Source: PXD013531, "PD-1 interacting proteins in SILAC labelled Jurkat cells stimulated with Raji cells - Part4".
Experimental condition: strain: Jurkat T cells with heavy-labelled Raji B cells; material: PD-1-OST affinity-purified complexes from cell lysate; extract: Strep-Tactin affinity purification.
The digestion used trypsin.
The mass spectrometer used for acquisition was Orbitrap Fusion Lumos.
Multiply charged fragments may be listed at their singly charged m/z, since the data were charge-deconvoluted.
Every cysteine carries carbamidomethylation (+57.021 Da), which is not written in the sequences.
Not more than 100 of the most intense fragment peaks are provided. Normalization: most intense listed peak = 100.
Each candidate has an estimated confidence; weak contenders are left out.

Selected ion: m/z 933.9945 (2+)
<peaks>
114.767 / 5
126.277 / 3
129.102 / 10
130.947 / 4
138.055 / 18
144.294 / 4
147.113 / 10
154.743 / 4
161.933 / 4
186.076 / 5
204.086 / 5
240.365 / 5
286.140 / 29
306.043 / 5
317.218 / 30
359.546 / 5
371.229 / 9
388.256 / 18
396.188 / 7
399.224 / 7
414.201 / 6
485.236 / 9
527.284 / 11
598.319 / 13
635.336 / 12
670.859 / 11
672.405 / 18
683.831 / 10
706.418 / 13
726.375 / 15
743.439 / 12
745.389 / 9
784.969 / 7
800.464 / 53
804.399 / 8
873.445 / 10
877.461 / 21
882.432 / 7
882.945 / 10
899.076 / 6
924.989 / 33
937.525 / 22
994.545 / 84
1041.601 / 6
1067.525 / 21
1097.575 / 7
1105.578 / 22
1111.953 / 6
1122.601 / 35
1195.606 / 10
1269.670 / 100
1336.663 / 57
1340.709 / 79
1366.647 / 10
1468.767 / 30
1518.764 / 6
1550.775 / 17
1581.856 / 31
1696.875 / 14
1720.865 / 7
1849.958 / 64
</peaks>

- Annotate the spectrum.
  147.113 is y1, 317.218 is y3, 388.256 is y4, 672.405 is y7, 743.439 is y8, 800.464 is y9, 937.525 is y10, 994.545 is y11, 1122.601 is y12, 1269.670 is y13, 635.336 is y13^2, 1340.709 is y14, 670.859 is y14^2, 1468.767 is y15, 1581.856 is y16, 1696.875 is y17, 877.461 is y18^2, 286.140 is b3, 399.224 is b4, 527.284 is b5, 598.319 is b6, 745.389 is b7, 873.445 is b8, 1067.525 is b10, 1366.647 is b14, 683.831 is b14^2, 1550.775 is b16, 804.399 is b17^2, 1720.865 is b18, 129.102 is y1-18, 371.229 is y4-17, 1105.578 is y12-17, 726.375 is y15-17^2, 924.989 is p-18^2, 414.201 is GDLQ internal

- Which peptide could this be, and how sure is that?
  IGDLQAFQGHGAGNLAGLK
Confidence in the match: 99%

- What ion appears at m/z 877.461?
  m/z 877.461: y18^2, the last 18 residues (GDLQAFQGHGAGNLAGLK), charge 2+.

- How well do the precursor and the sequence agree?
  The error is -0.2 ppm relative to the theoretical m/z of 933.9947.

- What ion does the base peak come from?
  m/z 1269.670 is identified as y13, representing the last 13 residues (FQGHGAGNLAGLK), charge 1+.